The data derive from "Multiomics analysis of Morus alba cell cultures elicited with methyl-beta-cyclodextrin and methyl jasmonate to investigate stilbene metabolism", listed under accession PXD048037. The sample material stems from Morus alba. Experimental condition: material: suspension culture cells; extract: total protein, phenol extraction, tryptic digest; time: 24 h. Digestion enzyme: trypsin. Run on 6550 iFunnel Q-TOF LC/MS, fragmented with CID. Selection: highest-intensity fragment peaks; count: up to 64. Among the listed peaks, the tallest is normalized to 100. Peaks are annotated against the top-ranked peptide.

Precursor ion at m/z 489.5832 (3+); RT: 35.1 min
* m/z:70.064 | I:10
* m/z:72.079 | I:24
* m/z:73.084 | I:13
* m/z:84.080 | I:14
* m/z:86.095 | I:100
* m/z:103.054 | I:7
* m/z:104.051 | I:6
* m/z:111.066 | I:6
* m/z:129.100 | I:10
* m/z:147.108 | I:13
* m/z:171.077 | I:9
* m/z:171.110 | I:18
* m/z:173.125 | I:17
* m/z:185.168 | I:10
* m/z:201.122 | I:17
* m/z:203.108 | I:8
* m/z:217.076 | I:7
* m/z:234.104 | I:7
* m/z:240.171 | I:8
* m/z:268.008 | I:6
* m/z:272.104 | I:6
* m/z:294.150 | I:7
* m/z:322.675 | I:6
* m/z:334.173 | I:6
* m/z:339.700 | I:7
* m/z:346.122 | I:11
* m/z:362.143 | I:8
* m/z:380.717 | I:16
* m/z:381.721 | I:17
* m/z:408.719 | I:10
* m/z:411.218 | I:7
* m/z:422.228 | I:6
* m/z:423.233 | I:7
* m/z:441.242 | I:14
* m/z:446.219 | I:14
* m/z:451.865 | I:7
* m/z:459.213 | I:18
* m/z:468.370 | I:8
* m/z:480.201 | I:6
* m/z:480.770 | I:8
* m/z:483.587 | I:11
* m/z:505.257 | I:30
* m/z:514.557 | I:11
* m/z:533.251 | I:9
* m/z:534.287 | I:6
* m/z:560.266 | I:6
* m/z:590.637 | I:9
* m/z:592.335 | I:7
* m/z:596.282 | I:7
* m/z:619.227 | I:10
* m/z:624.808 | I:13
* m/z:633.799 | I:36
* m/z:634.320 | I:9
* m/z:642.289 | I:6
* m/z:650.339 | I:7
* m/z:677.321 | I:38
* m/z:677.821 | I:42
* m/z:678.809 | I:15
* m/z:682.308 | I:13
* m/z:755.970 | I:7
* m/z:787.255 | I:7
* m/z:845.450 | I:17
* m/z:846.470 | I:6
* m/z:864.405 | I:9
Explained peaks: y3 at 411.218; y7 at 845.450; y7++ at 423.233; y10++ at 633.799; y11++ at 677.321; b2 at 201.122; b4 at 459.213; y9-H2O++ at 560.266; y10-H2O++ at 624.808; a2 at 173.125; internal SEE at 346.122; imm(P) at 70.064; imm(V) at 72.079; imm(K-NH3) at 84.080; imm(L/I) at 86.095; y11++ M+1 at 677.821
Sequence: LSEEYPHVTTYK
Conf.: strong
Chemical formula: C67H99N15O22
Monoisotopic mass: 1465.7089 Da
Precursor mass error: +12.8 ppm
Share of listed intensity explained: 45%
Backbone bonds with an ion: 5 of 11
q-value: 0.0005
Source protein: Thioredoxin O1 (L484_009848, W9R4T1)
Neutral mass: 1465.728 Da
Order not fixed by the main ion series: P6-T9, T10-K12